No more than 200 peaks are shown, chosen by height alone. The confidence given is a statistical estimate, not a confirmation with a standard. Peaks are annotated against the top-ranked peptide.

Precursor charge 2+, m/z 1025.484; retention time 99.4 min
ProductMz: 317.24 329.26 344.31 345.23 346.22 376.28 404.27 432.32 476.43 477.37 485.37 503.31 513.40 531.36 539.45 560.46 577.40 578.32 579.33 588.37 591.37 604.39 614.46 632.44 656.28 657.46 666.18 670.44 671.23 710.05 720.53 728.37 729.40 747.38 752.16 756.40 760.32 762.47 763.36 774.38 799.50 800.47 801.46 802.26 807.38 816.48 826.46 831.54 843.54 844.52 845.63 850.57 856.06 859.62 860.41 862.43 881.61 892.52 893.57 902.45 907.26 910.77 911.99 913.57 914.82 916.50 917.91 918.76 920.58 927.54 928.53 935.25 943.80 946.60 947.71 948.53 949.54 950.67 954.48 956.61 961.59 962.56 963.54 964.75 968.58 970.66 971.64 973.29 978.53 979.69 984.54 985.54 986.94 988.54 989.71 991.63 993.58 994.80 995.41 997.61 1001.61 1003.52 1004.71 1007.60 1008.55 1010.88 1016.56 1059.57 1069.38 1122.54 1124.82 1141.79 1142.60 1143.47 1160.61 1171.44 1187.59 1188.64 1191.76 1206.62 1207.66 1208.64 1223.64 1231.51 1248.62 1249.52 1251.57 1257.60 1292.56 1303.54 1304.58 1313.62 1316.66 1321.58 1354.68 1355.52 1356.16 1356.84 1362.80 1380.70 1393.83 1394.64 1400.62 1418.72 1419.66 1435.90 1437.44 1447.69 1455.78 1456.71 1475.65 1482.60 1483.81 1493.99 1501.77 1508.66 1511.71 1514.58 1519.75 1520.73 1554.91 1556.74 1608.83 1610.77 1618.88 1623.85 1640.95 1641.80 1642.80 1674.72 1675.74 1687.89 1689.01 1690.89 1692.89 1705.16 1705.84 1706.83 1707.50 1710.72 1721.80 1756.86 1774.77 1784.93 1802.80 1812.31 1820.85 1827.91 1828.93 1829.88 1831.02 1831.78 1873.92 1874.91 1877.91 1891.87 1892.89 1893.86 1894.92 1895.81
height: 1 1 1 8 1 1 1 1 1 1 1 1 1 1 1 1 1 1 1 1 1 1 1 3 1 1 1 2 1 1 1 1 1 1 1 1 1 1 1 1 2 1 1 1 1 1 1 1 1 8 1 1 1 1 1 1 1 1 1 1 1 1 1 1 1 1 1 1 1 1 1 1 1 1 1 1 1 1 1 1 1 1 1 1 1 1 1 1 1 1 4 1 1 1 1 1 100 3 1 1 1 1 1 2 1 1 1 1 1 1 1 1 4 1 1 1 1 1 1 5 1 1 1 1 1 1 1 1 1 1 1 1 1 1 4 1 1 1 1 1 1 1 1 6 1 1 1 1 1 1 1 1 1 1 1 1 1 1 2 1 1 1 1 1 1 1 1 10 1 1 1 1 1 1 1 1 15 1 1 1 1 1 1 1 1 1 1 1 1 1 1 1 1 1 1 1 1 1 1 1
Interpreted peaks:
m/z 1705.84: y12
m/z 345.23: b1
m/z 844.52: b6
m/z 1418.72: y9
m/z 1206.62: y7
m/z 632.44: b4
m/z 1706.83: y12 isotope
m/z 1207.66: y7 isotope
m/z 845.63: b6 isotope
m/z 1419.66: y9 isotope
Proposed peptide: (tmt)-N(deam)SVTPDMM(ox)EEMYK(tmt)
Est. probability: 55%
Could also be: (tmt)-N(deam)SVTPDM(ox)MEEMYK(tmt) - 40%
Precursor neutral mass: 2048.953 Da

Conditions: Material from Homo sapiens was analysed. Sample details: run type: fraction series; strain: Jurkat; material: cells; health: T-cell acute lymphoblastic leukemia cell line; time: 4 hours; tmt channels: vehicle (DMSO) x3, ALV1 1 µM, ALV2 1 µM; fraction: 12. The protease here was trypsin. Spectra from Orbitrap Fusion Lumos, fragmentation method CID. MS2 resolution: low (0.5 m/z tolerance).